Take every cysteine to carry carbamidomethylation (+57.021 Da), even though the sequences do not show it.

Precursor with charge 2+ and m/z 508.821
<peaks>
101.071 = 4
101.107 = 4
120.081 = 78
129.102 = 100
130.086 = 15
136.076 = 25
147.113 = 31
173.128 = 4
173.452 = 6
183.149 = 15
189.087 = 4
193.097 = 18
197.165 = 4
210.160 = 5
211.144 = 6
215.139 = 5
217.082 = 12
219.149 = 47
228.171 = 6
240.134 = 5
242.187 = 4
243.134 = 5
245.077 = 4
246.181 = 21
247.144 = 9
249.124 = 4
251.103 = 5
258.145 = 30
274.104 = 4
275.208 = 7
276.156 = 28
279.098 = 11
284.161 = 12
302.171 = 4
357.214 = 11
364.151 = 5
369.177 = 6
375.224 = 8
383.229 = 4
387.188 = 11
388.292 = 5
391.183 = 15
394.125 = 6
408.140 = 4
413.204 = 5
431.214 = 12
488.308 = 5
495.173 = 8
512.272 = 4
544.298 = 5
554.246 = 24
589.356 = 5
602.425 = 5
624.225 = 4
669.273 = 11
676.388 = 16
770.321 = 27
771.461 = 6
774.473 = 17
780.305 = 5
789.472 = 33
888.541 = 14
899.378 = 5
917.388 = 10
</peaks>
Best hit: KVLSTIEVK
Reliability: 50%
Also possible: KVLSTLEVK 50%
These differ only by I and L, which have the same mass.
Peak assignments (best match): y1 = 147.113, y2 = 246.181, y3 = 375.224, y4 = 488.308, y5 = 589.356, y6 = 676.388, y7 = 789.472, y8 = 888.541, b2 = 228.171, b7 = 771.461, y1-H2O = 129.102, y1-NH3 = 130.086, y3-H2O = 357.214, b2-H2O = 210.160, b2-NH3 = 211.144, a1 = 101.107, int. LST-H2O = 284.161, int. LST = 302.171, int. STIE = 431.214
Probable co-eluting peptide: VFTDYDEK, charge 2, m/z 508.73; its peaks: b2 = 247.144, y2 = 276.156, y3 = 391.183, y4 = 554.246, y5 = 669.273, y6 = 770.321, y7 = 917.388

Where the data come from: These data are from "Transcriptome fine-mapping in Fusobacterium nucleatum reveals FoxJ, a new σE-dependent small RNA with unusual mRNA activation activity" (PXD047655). Sample: Fusobacterium nucleatum subsp. nucleatum ATCC 23726. Recorded for this sample: strain: ATCC 23726; material: cells; genome: NZ_CP028109.1. Cleaved with trypsin. Mass spectrometer: Orbitrap Fusion. Fragmentation method: HCD.